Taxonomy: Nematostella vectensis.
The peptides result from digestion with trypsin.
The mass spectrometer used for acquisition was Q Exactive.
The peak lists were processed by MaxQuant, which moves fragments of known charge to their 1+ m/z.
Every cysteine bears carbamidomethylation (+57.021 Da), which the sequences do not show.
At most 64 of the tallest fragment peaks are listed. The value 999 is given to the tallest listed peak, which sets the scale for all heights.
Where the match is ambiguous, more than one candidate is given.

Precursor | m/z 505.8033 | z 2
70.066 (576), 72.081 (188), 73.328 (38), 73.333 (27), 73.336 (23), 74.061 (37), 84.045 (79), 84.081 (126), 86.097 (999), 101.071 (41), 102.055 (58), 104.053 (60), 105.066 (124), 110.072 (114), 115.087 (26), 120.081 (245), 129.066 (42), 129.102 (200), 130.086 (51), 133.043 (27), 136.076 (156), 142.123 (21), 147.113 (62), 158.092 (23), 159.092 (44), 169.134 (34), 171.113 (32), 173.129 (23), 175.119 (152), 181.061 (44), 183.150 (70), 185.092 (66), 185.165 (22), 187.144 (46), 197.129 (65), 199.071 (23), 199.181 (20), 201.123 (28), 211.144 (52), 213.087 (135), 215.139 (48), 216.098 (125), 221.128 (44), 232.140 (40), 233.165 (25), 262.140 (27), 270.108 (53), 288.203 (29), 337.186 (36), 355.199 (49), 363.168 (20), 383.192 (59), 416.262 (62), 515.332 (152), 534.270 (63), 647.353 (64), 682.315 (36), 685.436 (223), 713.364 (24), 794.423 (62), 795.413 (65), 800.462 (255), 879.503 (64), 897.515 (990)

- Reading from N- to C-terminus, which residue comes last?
  Arginine (R)

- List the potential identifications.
  - IPDGLVQLR: 99%

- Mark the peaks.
  70.07 (P immonium), 72.08 (V immonium), 84.05 (Q-NH3 immonium), 86.10 (L/I immonium), 101.07 (Q immonium), 158.09 (y1-NH3), 171.11 (internal GL), 175.12 (y1), 183.15 (a2), 185.09 (internal PD-CO), 211.14 (b2), 213.09 (internal PD), 270.11 (internal PDG), 288.20 (y2), 355.20 (a4), 383.19 (b4), 416.26 (y3), 515.33 (y4), 685.44 (y6), 800.46 (y7), 879.50 (y8-H2O), 897.52 (y8)

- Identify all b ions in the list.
  b2 and b4.